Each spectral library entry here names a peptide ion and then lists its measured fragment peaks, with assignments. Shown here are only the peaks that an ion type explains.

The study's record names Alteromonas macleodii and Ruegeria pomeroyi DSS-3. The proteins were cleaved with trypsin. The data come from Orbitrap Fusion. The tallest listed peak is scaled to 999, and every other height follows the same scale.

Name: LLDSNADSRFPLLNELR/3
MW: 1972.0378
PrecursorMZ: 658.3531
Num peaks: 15
158.09 111 y1-NH3
175.12 783 y1
199.18 772 a2
227.17 224 b2
271.18 186 y2-NH3
288.20 420 y2
622.86 679 y10(2+)
772.91 106 y13(2+)
773.41 132 y13(2+) isotope
816.43 436 y14(2+)
854.51 159 y7
865.43 140 y15-NH3(2+)
873.94 999 y15(2+)
930.48 228 y16(2+)
1001.57 119 y8
Probability: 99%

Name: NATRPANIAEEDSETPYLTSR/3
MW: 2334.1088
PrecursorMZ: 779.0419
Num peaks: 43
158.09 102 a2
169.10 155 internal-PA
173.09 92 internal-AT
175.12 241 y1
186.09 78 b2
199.07 57 internal-SE-H2O
201.09 316 internal-AE
217.08 61 internal-SE
233.13 90 internal-PY-CO
261.12 81 internal-PY
262.15 95 y2
283.14 52 internal-PAN
330.13 48 internal-AEE
363.20 252 y3
368.70 144 y6(2+)
419.23 47 y7(2+)
419.73 237 b8(2+)
443.24 136 b4
455.25 97 b9(2+)
476.28 147 y4
519.77 63 b10(2+)
611.32 64 b6
639.35 135 y5
708.34 50 b7-NH3
719.37 47 y6-NH3
725.37 492 b7
736.40 999 y6
810.46 178 a8
837.45 432 y7
838.45 484 b8
881.49 81 a9
909.49 312 b9
966.49 189 y8
1010.53 54 a10
1038.53 256 b10
1053.52 263 y9
1167.57 104 b11
1168.55 253 y10
1279.57 53 y11-H2O
1282.60 125 b12
1297.59 137 y11
1426.63 113 y12
1498.68 77 b14
Probability: 99%

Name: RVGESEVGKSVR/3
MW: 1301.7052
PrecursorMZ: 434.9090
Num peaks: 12
175.12 265 y1
186.12 61 internal-GK
273.67 111 y5(2+)
323.21 88 y6(2+)
361.22 450 y3
442.24 277 b4
511.26 111 b5-H2O
529.27 211 b5
546.34 999 y5
630.33 189 a6
645.40 93 y6
658.32 792 b6
Probability: 99%

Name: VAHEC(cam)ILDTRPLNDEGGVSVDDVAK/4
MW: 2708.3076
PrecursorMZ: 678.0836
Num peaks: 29
159.11 225 y3(2+)
171.11 178 b2
187.11 157 internal-VS
201.12 73 y2-NH3
218.15 195 y2
267.11 110 internal-HE
302.13 66 internal-SVD
308.17 257 b3
317.22 119 y3
325.19 71 internal-PLN
330.13 109 internal-VDD
417.16 157 internal-SVDD
432.25 139 y4
437.21 157 b4
547.27 353 y5
569.25 65 a5
597.24 155 b5
598.30 60 b10(2+)
646.34 232 y6
710.33 206 b6
733.37 999 y7
760.39 86 b13(2+)
817.90 246 b14(2+)
832.44 67 y8
882.42 59 b15(2+)
889.46 59 y9
938.44 147 b8
939.44 400 b17(2+)
946.48 144 y10
Probability: 99%

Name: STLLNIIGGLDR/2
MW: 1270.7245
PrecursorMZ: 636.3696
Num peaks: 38
158.09 47 y1-NH3
161.09 86 a2
171.08 132 b2-H2O
171.11 46 internal-IG
175.12 387 y1
187.14 42 internal-TL-CO
189.09 170 b2
199.18 98 internal-LL-CO
200.14 86 internal-LN-CO
201.12 41 internal-LD-CO
215.14 52 internal-TL
227.18 77 internal-LL
228.13 201 internal-LN
229.12 34 internal-LD
273.12 61 y2-NH3
284.16 779 b3-H2O
290.15 42 y2
302.17 287 b3
341.22 218 internal-LLN
387.26 38 a4
415.26 76 b4
454.30 41 internal-LLNI
460.25 122 y4
500.25 63 y5-NH3
511.29 47 b5-H2O
512.27 113 b5-NH3
517.27 720 y5
529.30 59 b5
613.33 46 y6-NH3
625.36 41 b6-NH3
630.36 999 y6
642.38 60 b6
743.44 384 y7
840.46 88 y8-NH3
857.48 926 y8
953.54 45 y9-NH3
970.57 426 y9
1083.65 109 y10
Probability: 99%

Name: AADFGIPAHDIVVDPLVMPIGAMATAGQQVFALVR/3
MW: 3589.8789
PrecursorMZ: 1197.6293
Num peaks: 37
175.12 463 y1
183.15 367 internal-IP-CO
185.16 65 internal-IV-CO
211.14 399 internal-IP
213.16 59 internal-IV
242.15 77 internal-IGA
257.12 64 internal-QQ
268.16 260 internal-GIP
274.18 102 y2
310.21 125 internal-PLV
326.17 242 internal-DPL
339.20 244 internal-GIPA
387.27 100 y3
421.18 112 internal-PAHD
425.24 117 internal-VDPL
458.31 237 y4
470.24 127 internal-PIGAM
605.37 230 y5
633.33 93 internal-PAHDIV
759.88 122 b15(2+)
865.97 111 b17(2+)
1017.58 884 y9
1088.61 348 y10
1108.53 103 b11
1189.66 526 y11
1207.61 125 b12
1260.70 594 y12
1306.67 341 b13
1391.72 295 y13
1421.69 572 b14
1462.77 218 y14
1519.79 266 y15
1520.80 366 y15 isotope
1632.85 239 y16
1729.93 999 y17
1860.96 133 y18
1861.96 588 b18
Probability: 99%